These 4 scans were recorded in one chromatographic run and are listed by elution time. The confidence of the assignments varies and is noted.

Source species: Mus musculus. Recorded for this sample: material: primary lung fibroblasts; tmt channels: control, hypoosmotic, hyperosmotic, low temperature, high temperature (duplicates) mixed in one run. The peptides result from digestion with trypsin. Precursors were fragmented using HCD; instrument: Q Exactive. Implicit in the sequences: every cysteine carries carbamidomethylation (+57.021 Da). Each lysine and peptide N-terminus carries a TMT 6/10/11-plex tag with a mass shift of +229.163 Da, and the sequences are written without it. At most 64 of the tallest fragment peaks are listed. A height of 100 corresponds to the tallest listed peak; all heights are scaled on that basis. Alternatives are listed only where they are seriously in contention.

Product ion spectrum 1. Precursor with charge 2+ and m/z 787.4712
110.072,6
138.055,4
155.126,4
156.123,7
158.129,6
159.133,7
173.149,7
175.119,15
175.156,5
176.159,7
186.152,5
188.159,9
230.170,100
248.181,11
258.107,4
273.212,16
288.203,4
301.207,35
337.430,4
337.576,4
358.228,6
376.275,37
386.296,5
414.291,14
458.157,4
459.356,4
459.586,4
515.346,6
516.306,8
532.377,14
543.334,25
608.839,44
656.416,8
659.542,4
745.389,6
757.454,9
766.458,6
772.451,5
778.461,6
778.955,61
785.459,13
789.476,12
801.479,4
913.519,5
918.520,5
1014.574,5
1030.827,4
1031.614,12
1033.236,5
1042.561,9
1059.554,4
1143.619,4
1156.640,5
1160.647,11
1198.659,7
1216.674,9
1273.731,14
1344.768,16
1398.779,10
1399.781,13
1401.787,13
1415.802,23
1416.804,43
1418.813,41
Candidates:
  ALELEQERK: 99%
Calculated monoisotopic mass: 1572.9241 Da; Share of listed intensity explained: 51%; Organism: Mus musculus; Stretches of unproven order: none
Peak labels: 230.17 = intact tag, 258.11 = int EQ, 273.21 = a1, 301.21 = b1, 376.28 = y1, 386.30 = a2, 414.29 = b2, 516.31 = y6++, 532.38 = y2, 543.33 = b3, 656.42 = b4, 772.45 = y4-NH3, 778.46 = p-H2O++, 778.96 = p-NH3++, 785.46 = b5, 789.48 = y4, 913.52 = b6, 918.52 = y5, 1014.57 = y6-NH3, 1042.56 = b7, 1143.62 = y7-NH3, 1160.65 = y7, 1198.66 = b8, 1273.73 = y8

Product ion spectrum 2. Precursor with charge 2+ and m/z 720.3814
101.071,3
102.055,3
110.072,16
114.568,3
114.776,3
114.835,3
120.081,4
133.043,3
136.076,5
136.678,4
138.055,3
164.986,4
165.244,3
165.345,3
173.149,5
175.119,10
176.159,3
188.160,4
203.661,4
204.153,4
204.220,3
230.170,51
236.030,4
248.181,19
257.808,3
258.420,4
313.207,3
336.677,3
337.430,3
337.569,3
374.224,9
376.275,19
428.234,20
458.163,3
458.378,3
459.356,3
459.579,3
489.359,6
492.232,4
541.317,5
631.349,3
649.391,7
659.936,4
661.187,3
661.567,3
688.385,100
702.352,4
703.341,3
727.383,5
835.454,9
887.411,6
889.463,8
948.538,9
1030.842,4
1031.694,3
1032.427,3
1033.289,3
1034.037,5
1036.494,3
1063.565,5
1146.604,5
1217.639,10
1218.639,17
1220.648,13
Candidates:
  M[Oxidation]DLGECLK: 75%
  anything else: 25%
Peak labels: 102.06 = imm. E, 133.04 = imm. C(cam), 230.17 = intact tag, 376.28 = y1, 428.23 = b2-CH4SO, 489.36 = y2, 492.23 = b2, 541.32 = b3-CH4SO, 649.39 = y3, 688.39 = p-CH4SO++, 727.38 = b5-CH4SO, 835.45 = y5, 887.41 = b6-CH4SO, 948.54 = y6, 1063.57 = y7

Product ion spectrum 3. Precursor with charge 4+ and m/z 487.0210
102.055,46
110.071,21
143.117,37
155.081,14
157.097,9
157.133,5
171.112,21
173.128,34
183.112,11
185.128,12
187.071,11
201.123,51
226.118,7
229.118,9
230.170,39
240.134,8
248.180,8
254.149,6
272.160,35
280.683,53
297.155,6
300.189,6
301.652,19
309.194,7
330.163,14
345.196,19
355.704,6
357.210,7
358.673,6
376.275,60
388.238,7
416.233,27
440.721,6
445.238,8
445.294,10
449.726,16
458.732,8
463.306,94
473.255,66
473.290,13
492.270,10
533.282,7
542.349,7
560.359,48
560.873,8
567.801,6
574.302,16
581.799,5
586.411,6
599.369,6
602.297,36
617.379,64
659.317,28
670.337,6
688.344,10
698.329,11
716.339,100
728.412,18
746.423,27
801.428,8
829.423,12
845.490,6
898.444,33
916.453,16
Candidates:
  DAGEGGLSLAVEGPSK: 99%
Calculated monoisotopic mass: 1944.0570 Da; Share of listed intensity explained: 84%; Organism: Mus musculus; Stretches of unproven order: L9-A10
Peak labels: 102.06 = imm. E, 143.12 = int GL-CO, 155.08 = int GP, 157.13 = int LA-CO, 171.11 = int GL, 173.13 = int LS-CO, 183.11 = int LS-H2O, 185.13 = int LA, 187.07 = int GE, 201.12 = int LS, 229.12 = int VE, 230.17 = intact tag, 254.15 = int SLA-H2O, 272.16 = int SLA, 280.68 = y3++, 300.19 = y4-H2O++, 309.19 = y4++, 345.20 = b1, 376.28 = y1, 388.24 = a2, 416.23 = b2, 445.29 = y2-H2O, 463.31 = y2, 473.26 = b3, 542.35 = y3-H2O, 560.36 = y3, 574.30 = a4, 599.37 = y4-H2O, 602.30 = b4, 617.38 = y4, 659.32 = b5, 688.34 = a6, 698.33 = b6-H2O, 716.34 = b6, 728.41 = y5-H2O, 746.42 = y5, 801.43 = a7, 829.42 = b7, 845.49 = y6, 898.44 = b8-H2O, 916.45 = b8

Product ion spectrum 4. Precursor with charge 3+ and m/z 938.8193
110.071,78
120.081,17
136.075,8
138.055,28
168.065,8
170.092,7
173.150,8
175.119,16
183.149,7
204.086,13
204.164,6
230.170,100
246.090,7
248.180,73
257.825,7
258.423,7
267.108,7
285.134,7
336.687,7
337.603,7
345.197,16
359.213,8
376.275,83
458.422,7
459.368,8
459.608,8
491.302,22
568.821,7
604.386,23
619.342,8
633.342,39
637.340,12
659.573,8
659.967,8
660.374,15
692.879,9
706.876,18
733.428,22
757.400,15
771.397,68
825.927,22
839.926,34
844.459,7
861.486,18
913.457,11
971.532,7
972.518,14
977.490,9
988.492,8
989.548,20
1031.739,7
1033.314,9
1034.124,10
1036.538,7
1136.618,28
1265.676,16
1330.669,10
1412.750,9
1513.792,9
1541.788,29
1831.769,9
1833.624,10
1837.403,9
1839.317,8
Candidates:
  EKYQEEFEHFQQELDK: 99%
Calculated monoisotopic mass: 2813.4481 Da; Share of listed intensity explained: 62%; Organism: Mus musculus; Stretches of unproven order: K2-E5
Peak labels: 110.07 = imm. H, 120.08 = imm. F, 136.08 = imm. Y, 230.17 = intact tag, 267.11 = int EH, 285.13 = int HF, 359.21 = b1, 376.28 = y1, 491.30 = y2, 568.82 = b5++, 604.39 = y3, 633.34 = b6++, 637.34 = y8++, 706.88 = b7++, 733.43 = y4, 771.40 = b8++, 839.93 = b9++, 844.46 = y5-NH3, 861.49 = y5, 913.46 = b10++, 971.53 = y6-H2O, 972.52 = y6-NH3, 977.49 = b11++, 989.55 = y6, 1265.68 = b6, 1412.75 = b7, 1513.79 = a8, 1541.79 = b8